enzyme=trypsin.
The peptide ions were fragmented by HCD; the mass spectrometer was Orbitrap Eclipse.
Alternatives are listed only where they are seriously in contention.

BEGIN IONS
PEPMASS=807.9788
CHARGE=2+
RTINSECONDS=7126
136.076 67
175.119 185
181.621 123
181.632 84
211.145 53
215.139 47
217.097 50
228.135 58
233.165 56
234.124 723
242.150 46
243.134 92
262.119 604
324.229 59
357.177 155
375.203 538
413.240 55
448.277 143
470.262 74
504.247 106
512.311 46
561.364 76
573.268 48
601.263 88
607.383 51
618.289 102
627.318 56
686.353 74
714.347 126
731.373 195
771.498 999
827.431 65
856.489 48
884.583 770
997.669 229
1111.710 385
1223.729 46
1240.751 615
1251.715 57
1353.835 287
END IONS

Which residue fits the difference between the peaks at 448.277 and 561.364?
A residue mass of 113.084, that of leucine or isoleucine (L/I), matches the observed gap of 113.087.

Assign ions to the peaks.
448.28: y4
561.36: y5 +I
771.50: y7 +PI
884.58: y8 +I
997.67: y9 +I
1111.71: y10 +N
1240.75: y11 +E
1353.84: y12 +I
262.12: b2 +NF
375.20: b3 +I
504.25: b4 +E
618.29: b5 +N
731.37: b6 +I
1223.73: y11-NH3
601.26: b5-NH3
714.35: b6-NH3
827.43: b7-NH3
234.12: a2
211.15: internal IP
215.14: internal IT
228.14: internal NI
243.13: internal IE
324.23: internal IIP
357.18: internal IEN
470.26: internal IENI
512.31: internal PIITS

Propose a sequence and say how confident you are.
NFIENIIPIITSLK
Estimated confidence: very high, 99%

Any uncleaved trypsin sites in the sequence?
It has none.

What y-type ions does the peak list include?
y4, y5, y7, y8, y9, y10, y11 and y12.

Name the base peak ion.
m/z: 771.498 | Ion: y7 | Description: the last 7 residues (PIITSLK), charge 1+